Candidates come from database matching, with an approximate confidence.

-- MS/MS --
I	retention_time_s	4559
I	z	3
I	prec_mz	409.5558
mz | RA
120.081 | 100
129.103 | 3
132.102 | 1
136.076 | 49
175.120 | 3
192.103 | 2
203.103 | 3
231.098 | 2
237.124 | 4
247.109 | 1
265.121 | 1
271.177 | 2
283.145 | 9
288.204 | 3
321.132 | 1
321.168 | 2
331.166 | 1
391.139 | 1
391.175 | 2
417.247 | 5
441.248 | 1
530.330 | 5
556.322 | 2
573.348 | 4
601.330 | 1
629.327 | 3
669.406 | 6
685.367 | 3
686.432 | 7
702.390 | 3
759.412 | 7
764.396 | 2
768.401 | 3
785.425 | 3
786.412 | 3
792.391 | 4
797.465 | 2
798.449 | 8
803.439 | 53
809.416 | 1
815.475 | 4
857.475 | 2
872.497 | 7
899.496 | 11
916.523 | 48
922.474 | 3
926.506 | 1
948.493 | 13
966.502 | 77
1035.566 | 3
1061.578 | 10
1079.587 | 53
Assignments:
y1 +L: 132.102
y2 +R: 288.204
y3 +E: 417.247
y4 +L: 530.330
y5 +R: 686.432
y6 +E: 815.475
y7 +T: 916.523
y8 +Y: 1079.587
y2-NH3: 271.177
y5-NH3: 669.406
y6-H2O: 797.465
y6-NH3: 798.449
y7-NH3: 899.496
y8-H2O: 1061.578
a2: 283.145
internal-TE-CO: 203.103
internal-TE: 231.098
internal-YT-CO: 237.124
internal-YT-H2O: 247.109
internal-YT: 265.121
Imm-F: 120.081
Imm-Y: 136.076
Proposed peptide: FYTERLERL, 0.99
Theoretical neutral mass: 1225.6455 Da | Precursor error: +0.0 ppm | Share of listed intensity explained: 61% | Order not fixed by the main ion series: none

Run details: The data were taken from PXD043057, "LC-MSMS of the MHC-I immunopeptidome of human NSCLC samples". Source organism: Homo sapiens. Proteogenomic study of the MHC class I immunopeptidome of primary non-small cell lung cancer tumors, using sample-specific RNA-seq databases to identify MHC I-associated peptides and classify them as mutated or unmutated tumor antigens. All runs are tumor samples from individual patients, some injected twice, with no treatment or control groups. Conditions of this sample: material: lung tumor tissue; clinical group: non-small cell lung carcinoma; extract: MHC class I immunoprecipitation (W6/32), eluted peptides. No protease digestion was performed before the peptides were measured. The instrument was orbitrap.